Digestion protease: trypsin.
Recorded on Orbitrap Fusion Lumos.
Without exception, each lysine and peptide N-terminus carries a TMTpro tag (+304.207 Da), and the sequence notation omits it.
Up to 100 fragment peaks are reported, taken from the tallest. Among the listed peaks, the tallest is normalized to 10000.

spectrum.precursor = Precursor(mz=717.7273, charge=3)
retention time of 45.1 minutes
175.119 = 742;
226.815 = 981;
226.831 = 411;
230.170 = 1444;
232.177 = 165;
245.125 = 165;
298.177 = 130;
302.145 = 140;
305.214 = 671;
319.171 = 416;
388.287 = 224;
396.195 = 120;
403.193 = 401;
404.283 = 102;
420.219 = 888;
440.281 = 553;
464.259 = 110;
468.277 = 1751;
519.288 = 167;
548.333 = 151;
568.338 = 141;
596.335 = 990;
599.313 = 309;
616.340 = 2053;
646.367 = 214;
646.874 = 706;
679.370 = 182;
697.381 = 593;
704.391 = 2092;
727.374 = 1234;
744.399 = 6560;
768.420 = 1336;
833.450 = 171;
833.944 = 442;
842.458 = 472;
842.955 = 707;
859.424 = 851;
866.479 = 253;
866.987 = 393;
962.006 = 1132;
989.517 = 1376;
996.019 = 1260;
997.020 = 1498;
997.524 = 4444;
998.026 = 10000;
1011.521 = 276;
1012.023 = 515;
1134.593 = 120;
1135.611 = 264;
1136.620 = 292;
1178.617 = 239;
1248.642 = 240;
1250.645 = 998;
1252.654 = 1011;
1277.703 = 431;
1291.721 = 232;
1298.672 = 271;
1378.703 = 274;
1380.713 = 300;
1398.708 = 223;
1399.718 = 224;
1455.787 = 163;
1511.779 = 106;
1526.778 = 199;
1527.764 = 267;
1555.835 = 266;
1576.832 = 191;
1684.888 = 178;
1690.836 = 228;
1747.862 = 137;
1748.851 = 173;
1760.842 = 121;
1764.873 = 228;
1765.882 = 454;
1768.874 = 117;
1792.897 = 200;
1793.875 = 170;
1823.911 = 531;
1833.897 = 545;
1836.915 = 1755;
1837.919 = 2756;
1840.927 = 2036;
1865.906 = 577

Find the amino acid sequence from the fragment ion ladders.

The 3+ precursor at m/z 717.7273 corresponds to a neutral mass of 2150.160 Da.

With water plus a proton (19.018) as the starting point, the y ladder from the C-terminus reads:
y1 175.119: +156.101 = R
y3 319.171: +144.052 = a gap that fits G + S (order open)
y4 420.219: +101.048 = T
y5 519.288: +99.069 = V
y6 616.340: +97.052 = P
y7 744.399: +128.059 = Q
y8 859.424: +115.025 = D
y9 1291.721: +432.297 = K(+304.21)
y11 1555.835: +264.114 = a gap that fits T + Y (order open)
End of the y ladder to MH+: 595.33 = a gap that fits Q + Y, after taking off the terminal +304.21 (order open)

b ions, from the N-terminus, starting at a proton (1.007):
b1 468.277: +467.270 = Y with the terminal +304.21
b2 596.335: +128.058 = Q
b3 697.381: +101.046 = T

From b 697.381, y 1291.721 and the neutral mass: 163.07 = Y

Putting the steps together: YQTYKDQPVT[144.052 Da]R. This is not a full sequence.

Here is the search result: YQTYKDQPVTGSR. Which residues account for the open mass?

GS weighs 144.053, for the gap of 144.052.
Calculated mass 2150.162 Da; observed 2150.160 Da.

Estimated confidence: high
Peak labels: 744.40 is y7, 704.39 is b6 2+, 616.34 is y6, 468.28 is b1, 768.42 is b7 2+, 727.37 is y7-NH3, 596.34 is b2, 420.22 is y4, 859.42 is y8, 175.12 is y1, 842.96 is y12 2+ 13C, 646.87 is b5 2+, 305.21 is tag ion, 697.38 is b3, 440.28 is a1, 842.46 is y12 2+, 833.94 is y12-NH3 2+, 319.17 is y3, 403.19 is y4-NH3, 866.99 is b9 2+ 13C, 599.31 is y6-NH3, 1555.84 is y11, 866.48 is b9 2+, 1291.72 is y9, 646.37 is y9 2+, 679.37 is b3-H2O, 833.45 is y12-H2O 2+, 519.29 is y5, 245.13 is y2-NH3, 568.34 is a2, 302.15 is y3-NH3, 298.18 is internal-PVT